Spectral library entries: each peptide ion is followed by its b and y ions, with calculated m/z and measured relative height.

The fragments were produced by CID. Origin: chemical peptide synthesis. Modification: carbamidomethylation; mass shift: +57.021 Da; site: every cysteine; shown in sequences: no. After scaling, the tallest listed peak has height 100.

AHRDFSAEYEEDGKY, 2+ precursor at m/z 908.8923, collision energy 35
[310.176,3] y2|[365.204,4] b3|[367.198,17] y3|[393.188,1] b7++|[457.709,3] b8++|
[480.231,12] b4|[482.225,10] y4|[539.241,4] b9++|[595.746,2] y10++|[603.762,11] b10++|
[611.267,9] y5|[627.300,10] b5|[668.284,9] b11++|[714.332,7] b6|[725.797,27] b12++|
[740.310,12] y6|[754.308,25] b13++|[785.369,27] b7|[804.844,9] y13++|[818.355,100] b14++|
[873.374,5] y14++|[914.411,31] b8|[1032.416,7] y8|[1077.475,38] b9|[1103.453,5] y9|
[1190.485,7] y10|[1206.517,40] b10|[1335.560,37] b11|[1337.553,12] y11|[1450.587,61] b12|
[1452.580,8] y12|[1507.608,20] b13|[1608.681,2] y13

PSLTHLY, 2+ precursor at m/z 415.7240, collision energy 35
[182.081,27] y1|[185.092,19] b2|[268.645,39] b5++|[295.165,41] y2|[298.176,3] b3|
[325.187,76] b6++|[399.224,5] b4|[432.224,8] y3|[533.272,17] y4|[536.283,100] b5|
[646.356,42] y5|[649.367,27] b6|[733.388,43] y6

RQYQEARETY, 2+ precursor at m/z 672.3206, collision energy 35
[283.129,6] y2|[285.167,3] b2|[448.230,4] b3|[466.738,30] b7++|[531.260,30] b8++|
[568.273,12] y4|[576.289,16] b4|[581.784,37] b9++|[594.270,1] y9++|[639.310,100] y5|
[705.331,87] b5|[768.352,4] y6|[776.369,18] b6|[896.411,4] y7|[1059.474,12] y8|
[1187.533,15] y9

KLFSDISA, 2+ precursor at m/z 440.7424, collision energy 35
[177.087,42] y2|[242.186,6] b2|[290.171,5] y3|[352.703,3] b6++|[389.255,15] b3|
[396.219,49] b7++|[405.198,4] y4|[476.287,5] b4|[492.230,14] y5|[591.314,10] b5|
[639.298,10] y6|[704.398,100] b6|[791.430,61] b7